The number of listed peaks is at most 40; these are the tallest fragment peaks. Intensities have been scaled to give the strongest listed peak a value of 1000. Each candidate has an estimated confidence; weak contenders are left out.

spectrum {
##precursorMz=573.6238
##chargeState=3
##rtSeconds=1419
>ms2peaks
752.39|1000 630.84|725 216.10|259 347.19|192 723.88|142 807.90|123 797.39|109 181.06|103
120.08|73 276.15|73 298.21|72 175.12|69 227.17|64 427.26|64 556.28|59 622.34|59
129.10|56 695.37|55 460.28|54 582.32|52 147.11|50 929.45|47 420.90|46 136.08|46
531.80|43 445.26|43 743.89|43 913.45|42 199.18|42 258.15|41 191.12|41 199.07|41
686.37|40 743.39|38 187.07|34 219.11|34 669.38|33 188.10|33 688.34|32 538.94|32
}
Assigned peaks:
m/z 175.12: y1
m/z 531.80: y10^2
m/z 582.32: y11^2
m/z 630.84: y12^2
m/z 695.37: y13^2
m/z 723.88: y14^2
m/z 752.39: y15^2
m/z 216.10: b2
m/z 669.38: y7-NH3
m/z 622.34: y12-NH3^2
m/z 743.39: y15-H2O^2
m/z 807.90: y16-NH3^2
m/z 199.07: b2-NH3
m/z 188.10: a2
m/z 187.07: int. GE
m/z 136.08: Imm-Y
m/z 743.89: y15-H2O^2+i
Candidate sequences:
* SQGGEPTYNVAVGRAGR - fairly confident, 90%
Elemental formula: C71H115N25O25 | Error: -0.0 ppm | Explained intensity: 66% | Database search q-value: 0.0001 | Residues whose order the peaks leave open: S1-Q2, Y8-G16

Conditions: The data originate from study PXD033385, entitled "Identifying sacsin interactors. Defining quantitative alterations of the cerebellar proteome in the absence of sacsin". Species in the dataset: Homo sapiens and Mus musculus. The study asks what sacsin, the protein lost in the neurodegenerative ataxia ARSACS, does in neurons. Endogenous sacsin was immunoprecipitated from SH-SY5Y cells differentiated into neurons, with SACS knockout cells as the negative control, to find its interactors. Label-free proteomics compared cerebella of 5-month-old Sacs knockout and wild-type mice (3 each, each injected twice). The sample: strain: C57BL/6; material: cerebellum; genotype: wild type; extract: whole tissue lysate (8 M urea); method: Orbitrap Exploris 480. Protease for the digest: trypsin. Acquired with HCD fragmentation.